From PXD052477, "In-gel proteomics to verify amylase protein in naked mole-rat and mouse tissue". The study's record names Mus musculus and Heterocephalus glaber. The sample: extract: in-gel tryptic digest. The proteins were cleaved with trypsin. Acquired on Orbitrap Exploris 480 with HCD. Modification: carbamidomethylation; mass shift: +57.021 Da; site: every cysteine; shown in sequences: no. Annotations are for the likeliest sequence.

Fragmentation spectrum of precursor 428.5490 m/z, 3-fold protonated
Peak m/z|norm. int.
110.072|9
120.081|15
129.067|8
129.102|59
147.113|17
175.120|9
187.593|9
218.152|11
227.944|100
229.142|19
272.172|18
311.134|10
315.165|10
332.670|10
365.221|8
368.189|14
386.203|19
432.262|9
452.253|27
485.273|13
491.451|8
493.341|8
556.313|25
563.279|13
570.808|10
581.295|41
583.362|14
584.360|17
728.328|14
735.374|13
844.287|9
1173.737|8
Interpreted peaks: 129.102 is y1-H2O, 581.295 is y5, 452.253 is y4, 556.313 is b6, 386.203 is b4, 147.113 is y1, 120.081 is Imm-F, 368.189 is b4-H2O, 728.328 is y6, 735.374 is y7-CH4SO, 485.273 is b5, 563.279 is y5-H2O, 218.152 is y2, 315.165 is b3, 365.221 is y3
Rank 1: GKEAVAM[Oxidation]ESFAK
Reliability: 0.99
Mods: oxidation on M7
Theoretical neutral mass: 1282.6227 Da
Intensity explained: 52%
Bond coverage: 9 of 11
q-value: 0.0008
Neutral mass: 1282.625 Da
Stretches of unproven order: G1-E3